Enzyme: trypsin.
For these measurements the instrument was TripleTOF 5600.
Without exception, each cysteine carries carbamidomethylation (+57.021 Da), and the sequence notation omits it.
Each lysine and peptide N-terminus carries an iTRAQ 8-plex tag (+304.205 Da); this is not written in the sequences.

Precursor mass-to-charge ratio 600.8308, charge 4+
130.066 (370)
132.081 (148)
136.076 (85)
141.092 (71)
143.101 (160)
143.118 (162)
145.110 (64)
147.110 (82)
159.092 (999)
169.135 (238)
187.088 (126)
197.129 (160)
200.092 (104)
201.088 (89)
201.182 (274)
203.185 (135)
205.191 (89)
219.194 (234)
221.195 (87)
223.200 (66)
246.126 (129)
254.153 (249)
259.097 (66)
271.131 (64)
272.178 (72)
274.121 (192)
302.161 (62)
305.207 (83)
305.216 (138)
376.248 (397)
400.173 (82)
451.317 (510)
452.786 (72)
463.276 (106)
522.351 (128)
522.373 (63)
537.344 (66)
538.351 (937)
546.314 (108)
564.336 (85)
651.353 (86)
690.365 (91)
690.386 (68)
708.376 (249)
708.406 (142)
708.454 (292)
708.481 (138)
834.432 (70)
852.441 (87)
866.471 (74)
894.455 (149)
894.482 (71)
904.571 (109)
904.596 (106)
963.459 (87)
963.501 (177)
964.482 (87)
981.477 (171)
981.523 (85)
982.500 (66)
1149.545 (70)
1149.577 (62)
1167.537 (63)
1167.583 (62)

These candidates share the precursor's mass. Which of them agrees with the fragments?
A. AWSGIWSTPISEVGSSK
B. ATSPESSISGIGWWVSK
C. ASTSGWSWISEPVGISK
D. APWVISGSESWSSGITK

Best fit: C

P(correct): 0.99
Annotation: 159.092 imm W, 197.129 internal PV, 376.248 b1, 451.317 y1, 452.786 y6++, 463.276 b2, 538.351 y2, 546.314 b3-H2O, 564.336 b3, 651.353 b4, 690.365 b5-H2O, 708.376 b5, 708.454 y4, 866.471 y13-H2O++, 894.455 b6, 904.571 y6, 963.501 b7-H2O, 981.477 b7, 1149.577 b8-H2O, 1167.583 b8